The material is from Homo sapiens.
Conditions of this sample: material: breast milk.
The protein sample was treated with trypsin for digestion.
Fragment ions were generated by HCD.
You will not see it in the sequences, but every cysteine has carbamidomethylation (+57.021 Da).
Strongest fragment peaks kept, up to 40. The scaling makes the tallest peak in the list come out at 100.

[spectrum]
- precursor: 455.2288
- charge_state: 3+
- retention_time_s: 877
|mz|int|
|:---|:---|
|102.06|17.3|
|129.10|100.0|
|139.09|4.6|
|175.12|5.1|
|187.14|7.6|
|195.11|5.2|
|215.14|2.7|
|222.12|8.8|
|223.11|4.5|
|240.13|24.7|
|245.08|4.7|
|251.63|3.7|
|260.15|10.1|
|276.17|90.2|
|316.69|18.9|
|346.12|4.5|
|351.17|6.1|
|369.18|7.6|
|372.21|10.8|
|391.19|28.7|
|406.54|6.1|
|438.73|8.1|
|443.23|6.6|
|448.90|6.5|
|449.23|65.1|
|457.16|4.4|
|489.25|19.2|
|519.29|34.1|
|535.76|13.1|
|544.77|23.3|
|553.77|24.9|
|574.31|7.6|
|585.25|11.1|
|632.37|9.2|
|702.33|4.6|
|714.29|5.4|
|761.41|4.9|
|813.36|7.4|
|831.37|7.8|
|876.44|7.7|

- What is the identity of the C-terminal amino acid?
  Arginine, i.e. R.

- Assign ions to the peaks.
    102.06 a1
  175.12 y1
  240.13 b2-H2O
  245.08 int. DE
  251.63 y4-NH3++
  260.15 y4++
  276.17 y2
  316.69 y5++
  346.12 int. Q[Deamidated]TD
  369.18 b3-H2O
  372.21 y6-H2O++
  391.19 y3
  438.73 y7++
  449.23 parent-H2O+++
  489.25 y8++
  519.29 y4
  535.76 b9-H2O++
  544.77 b9++
  553.77 y9++
  585.25 b5-H2O
  714.29 b6-H2O
  761.41 y6
  876.44 y7

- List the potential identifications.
  - EKQ[Deamidated]TDEIKDTR - 99%

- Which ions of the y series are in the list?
  y1, y2, y3, y4, y5, y6, y7, y8 and y9.

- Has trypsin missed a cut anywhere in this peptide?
  2 left uncut: after K2 and K8.

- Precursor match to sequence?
  m/z calculated: 455.2282. Resulting error: +1.4 ppm.

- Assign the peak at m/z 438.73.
  The peak at m/z 438.73 is the ion y7++, which here means the last 7 residues (DEIKDTR), charge 2+.